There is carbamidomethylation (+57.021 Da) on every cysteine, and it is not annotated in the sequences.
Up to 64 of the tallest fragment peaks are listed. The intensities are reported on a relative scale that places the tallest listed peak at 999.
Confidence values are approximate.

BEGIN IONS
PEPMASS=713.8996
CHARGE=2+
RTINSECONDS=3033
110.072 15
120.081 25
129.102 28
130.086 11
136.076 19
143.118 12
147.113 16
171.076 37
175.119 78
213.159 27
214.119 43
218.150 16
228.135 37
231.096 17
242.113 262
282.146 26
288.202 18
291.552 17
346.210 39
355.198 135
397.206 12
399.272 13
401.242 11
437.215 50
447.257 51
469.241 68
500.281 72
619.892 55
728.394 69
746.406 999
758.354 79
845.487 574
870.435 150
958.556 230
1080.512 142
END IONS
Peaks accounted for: 129.102 (y(1)-H2O); 130.086 (y(1)-NH3); 147.113 (y(1)); 171.076 (b(2)); 213.159 (IV internal); 214.119 (a(3)); 218.150 (y(2)); 228.135 (LN internal); 242.113 (b(3)); 346.210 (y(4)); 355.198 (b(4)); 447.257 (y(5)); 469.241 (b(5)); 728.394 (y(8)-H2O); 746.406 (y(8)); 958.556 (y(10))
ID: (fo)-AAALNIVPTTTGAAK - 90%
Formula: C62H107N17O21; Monoisotopic mass: 1425.7827 Da; Precursor mass error: +1.3 ppm; Bond coverage: 9 of 14

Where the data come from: organism=Chlamydomonas reinhardtii. The sample: material: cells, membrane-enriched pellet; treatment: UV-B; time: 16 h; medium: High Salt Medium. Protease: trypsin. For these measurements the instrument was Q Exactive HF.